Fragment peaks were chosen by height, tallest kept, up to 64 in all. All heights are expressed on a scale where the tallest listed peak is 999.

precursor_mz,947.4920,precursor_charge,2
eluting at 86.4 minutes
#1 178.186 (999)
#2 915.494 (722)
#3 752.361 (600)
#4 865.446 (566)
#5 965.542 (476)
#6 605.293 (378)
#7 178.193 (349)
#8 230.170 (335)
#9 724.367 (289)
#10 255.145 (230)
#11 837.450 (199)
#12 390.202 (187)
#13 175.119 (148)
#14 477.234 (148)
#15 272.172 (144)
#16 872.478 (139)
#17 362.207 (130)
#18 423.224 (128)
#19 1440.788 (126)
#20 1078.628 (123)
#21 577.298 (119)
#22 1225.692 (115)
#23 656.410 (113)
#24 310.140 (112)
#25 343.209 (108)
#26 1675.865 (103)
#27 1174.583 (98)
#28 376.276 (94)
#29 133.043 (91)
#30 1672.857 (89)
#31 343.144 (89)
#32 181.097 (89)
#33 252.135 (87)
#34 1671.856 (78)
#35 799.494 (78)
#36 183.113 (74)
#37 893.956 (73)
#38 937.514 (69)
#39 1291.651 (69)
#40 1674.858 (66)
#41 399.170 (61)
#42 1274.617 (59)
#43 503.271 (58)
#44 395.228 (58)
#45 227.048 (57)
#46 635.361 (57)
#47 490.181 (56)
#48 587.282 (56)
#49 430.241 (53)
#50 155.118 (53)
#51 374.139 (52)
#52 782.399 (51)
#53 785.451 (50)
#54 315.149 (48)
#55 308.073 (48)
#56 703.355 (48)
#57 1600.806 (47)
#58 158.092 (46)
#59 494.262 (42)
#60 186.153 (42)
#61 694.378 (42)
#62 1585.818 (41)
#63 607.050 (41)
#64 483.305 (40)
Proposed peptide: [+229.1629]-C[+57.0215]SQFIPM[+15.9949]EIISAPR, probability 80% / [+229.1629]-C[+57.0215]SQFIP[+15.9949]MEIISAPR, probability 15%
These differ only in where the modification sits.
Source protein: Cytosolic 10-formyltetrahydrofolate dehydrogenase (ALDH1L1, O75891) | Protein positions: 86-99 | Species: Homo sapiens | Precursor neutral mass: 1892.969 Da
Fragment ions, assuming the first: 915.494 precursor-CH4SO^2, 752.361 b4, 865.446 b5, 965.542 y9-CH4SO, 605.293 b3, 230.170 cleaved tag, 724.367 a4, 255.145 y2-NH3, 837.450 a5, 390.202 b1, 175.119 y1, 477.234 b2, 272.172 y2, 362.207 a1, 1440.788 y13-CH4SO, 1078.628 y10-CH4SO, 577.298 a3, 1225.692 y11-CH4SO, 656.410 y6, 343.209 y3, 1174.583 b8-CH4SO, 133.043 imm. C(cam), 587.282 b3-H2O, 430.241 y4, 374.139 internal PM[+15.9949]E, 785.451 y7, 158.092 y1-NH3

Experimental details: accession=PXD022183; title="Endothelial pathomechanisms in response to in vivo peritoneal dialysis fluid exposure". Sample: Homo sapiens. Proteins were subjected to digestion with trypsin. Tandem mass spectra were obtained on Q Exactive by means of HCD fragmentation.